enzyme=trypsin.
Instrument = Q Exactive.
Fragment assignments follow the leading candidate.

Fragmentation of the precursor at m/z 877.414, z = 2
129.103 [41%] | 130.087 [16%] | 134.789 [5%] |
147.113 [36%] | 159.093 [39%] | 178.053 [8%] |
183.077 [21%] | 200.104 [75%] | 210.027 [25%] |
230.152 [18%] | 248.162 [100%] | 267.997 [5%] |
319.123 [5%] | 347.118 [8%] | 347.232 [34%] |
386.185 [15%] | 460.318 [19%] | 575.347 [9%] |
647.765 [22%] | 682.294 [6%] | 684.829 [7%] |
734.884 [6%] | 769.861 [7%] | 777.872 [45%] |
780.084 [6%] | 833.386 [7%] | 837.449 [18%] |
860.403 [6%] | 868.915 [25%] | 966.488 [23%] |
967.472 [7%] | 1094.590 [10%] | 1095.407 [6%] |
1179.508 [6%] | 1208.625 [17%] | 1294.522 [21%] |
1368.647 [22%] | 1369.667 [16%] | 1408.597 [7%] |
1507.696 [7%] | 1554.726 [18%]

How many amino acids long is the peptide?
14 residues.

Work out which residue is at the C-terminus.
K (lysine).

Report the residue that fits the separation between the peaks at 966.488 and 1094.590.
The match is lysine (K): gap 128.102, residue mass 128.095.

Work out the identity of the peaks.
248.162	y2
200.104	b2
777.872	y12++
129.103	y1-H2O
159.093	immonium W
147.113	y1
347.232	y3
868.915	precursor-NH3++
966.488	y8
647.765	b10++
1368.647	y11
183.077	b2-NH3
1294.522	b10
460.318	y4
837.449	y7
230.152	y2-H2O
1554.726	y12
1208.625	y10
130.087	y1-NH3
386.185	b3
1094.590	y9
575.347	y5
347.118	WC(+57.02) internal
833.386	y13-NH3++
684.829	y11++
1179.508	b9
319.123	WC(+57.02)-CO internal

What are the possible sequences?
AQWC(+57.02)NKEFDDLVTK (0.99)

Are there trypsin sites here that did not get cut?
The number of missed sites is 1: after K6.

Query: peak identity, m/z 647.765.
The identity of the m/z 647.765 peak is b10++: the first 10 residues (AQWCNKEFDD), charge 2+.

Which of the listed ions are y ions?
y1, y2, y3, y4, y5, y7, y8, y9, y10, y11 and y12.

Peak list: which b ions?
b2, b3, b9 and b10.